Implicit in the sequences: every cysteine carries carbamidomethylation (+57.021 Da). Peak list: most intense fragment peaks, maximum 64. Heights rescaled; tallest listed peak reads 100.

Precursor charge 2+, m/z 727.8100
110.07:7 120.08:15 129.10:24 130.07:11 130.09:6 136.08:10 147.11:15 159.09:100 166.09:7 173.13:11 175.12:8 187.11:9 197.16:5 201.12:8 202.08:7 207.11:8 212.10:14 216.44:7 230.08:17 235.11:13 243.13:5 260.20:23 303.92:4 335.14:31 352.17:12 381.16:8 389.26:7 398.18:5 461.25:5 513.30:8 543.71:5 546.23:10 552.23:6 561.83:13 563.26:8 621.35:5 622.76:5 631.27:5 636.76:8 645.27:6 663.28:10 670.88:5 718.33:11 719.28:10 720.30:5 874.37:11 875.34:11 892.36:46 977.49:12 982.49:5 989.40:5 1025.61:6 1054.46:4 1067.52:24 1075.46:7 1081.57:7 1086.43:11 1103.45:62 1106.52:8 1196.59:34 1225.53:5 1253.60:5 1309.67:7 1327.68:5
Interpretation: NDGNYRGDPNWF (0.99)
Mods: none
Molecular formula: C64H83N19O21
Calculated monoisotopic mass: 1453.6011 Da
Mass error: +3.0 ppm
From protein: Transgelin (Tagln, P37804)
Precursor neutral mass: 1453.605 Da
Order not fixed by the main ion series: N1-D2, G3-N4, Y5-R6, G7-D8
Peak annotations:
m/z 120.08: imm. F
m/z 136.08: imm. Y
m/z 159.09: imm. W
m/z 166.09: y1
m/z 202.08: a2
m/z 212.10: int PN
m/z 230.08: b2
m/z 352.17: y2
m/z 398.18: int PNW
m/z 543.71: b10-17^2+
m/z 546.23: y4-17
m/z 552.23: b10^2+
m/z 563.26: y4
m/z 636.76: b11-17^2+
m/z 645.27: b11^2+
m/z 720.30: b6
m/z 875.34: b8-17
m/z 892.36: b8
m/z 989.40: b9
m/z 1054.46: y8
m/z 1086.43: b10-17
m/z 1103.45: b10
m/z 1225.53: y10

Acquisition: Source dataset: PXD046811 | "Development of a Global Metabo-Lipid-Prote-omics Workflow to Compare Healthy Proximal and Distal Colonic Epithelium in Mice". The sample was obtained from Mus musculus. Experimental condition: genotype: wild type; health: healthy. The enzyme used for digestion was trypsin. Instrument used: Q Exactive HF-X. Fragmentation used: HCD.